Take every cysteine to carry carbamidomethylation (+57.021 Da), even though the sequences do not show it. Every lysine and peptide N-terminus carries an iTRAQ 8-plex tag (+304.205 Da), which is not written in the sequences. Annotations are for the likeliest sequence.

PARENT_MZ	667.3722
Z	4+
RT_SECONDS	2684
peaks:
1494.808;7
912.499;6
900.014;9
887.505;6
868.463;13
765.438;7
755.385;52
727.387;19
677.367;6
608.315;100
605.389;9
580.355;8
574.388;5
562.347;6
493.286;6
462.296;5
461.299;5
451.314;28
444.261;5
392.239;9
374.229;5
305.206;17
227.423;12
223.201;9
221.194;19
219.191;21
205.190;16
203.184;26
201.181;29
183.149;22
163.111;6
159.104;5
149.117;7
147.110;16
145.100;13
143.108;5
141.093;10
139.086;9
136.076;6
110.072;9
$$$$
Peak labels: 392.239 -> b1; 451.314 -> y1; 493.286 -> b2; 562.347 -> y2-H2O; 580.355 -> y2; 608.315 -> b3; 677.367 -> internal KED; 727.387 -> a4; 755.385 -> b4; 765.438 -> y4; 868.463 -> b5; 887.505 -> internal PIKED; 900.014 -> y10++; 912.499 -> y5
Potential peptides:
1. STDFIPIKEDFGQEK (99%)
PTMs: only the fixed ones | Chemical formula: C100[13C]21H192N27[15N]3O36 | Theoretical neutral mass: 2665.4731 Da | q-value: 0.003 | Species: Capra hircus | Neutral mass: 2665.460 Da | Stretches of unproven order: P6-D10, G12-Q13

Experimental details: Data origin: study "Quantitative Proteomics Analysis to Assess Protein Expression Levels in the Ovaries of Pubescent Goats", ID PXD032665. organism=Capra hircus. Recorded for this sample: strain: Anhui white goat; material: ovary; itraq mix: prepubertal and pubertal ovaries. enzyme=trypsin. Run on Q Exactive HF.